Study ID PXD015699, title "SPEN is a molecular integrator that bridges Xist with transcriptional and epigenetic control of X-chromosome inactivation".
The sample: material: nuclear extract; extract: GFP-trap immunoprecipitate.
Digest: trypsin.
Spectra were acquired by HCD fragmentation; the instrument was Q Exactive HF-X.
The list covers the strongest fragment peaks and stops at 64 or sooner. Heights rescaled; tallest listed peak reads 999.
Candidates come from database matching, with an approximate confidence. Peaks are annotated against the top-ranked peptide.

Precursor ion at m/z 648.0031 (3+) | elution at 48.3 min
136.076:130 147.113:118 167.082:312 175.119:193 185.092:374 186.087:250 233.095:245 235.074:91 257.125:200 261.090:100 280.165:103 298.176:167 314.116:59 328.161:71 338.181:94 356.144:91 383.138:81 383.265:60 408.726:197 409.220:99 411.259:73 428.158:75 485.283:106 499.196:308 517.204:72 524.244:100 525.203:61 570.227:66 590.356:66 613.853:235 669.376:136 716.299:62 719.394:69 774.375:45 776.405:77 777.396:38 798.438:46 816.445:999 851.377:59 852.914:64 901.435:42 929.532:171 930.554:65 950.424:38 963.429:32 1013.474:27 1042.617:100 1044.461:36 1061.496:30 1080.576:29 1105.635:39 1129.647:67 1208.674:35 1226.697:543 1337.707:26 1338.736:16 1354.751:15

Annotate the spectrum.
147.113 y1 +K, 590.356 y5, 719.394 y6 +E, 816.445 y7 +P, 408.726 y7^2, 929.532 y8 +L, 1042.617 y9 +L, 1129.647 y10 +S, 1226.697 y11 +P, 613.853 y11^2, 1354.751 y12 +Q, 261.090 b2 +EM, 517.204 b5 +ANA, 716.299 b7 +AQ, 1013.474 b10 +PSL, 798.438 y7-18, 314.116 b3-18, 428.158 b4-18, 499.196 b5-18, 233.095 a2, 167.082 int(PS-18), 185.092 int(PS), 186.087 int(AN), 257.125 int(ANA), 280.165 int(PSL-18), 298.176 int(PSL), 328.161 int(ANAA), 356.144 int(PEE), 411.259 int(PSLL)

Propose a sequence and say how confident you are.
EMANAAQPSLLPEESVKK
Match confidence: near certain, 99%

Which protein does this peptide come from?
Zinc finger CCCH domain-containing protein 8 (Zc3h8, Q9JJ48), residues 110 to 127.

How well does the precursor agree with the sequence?
The calculated m/z is 648.0032, so the error is -0.1 ppm.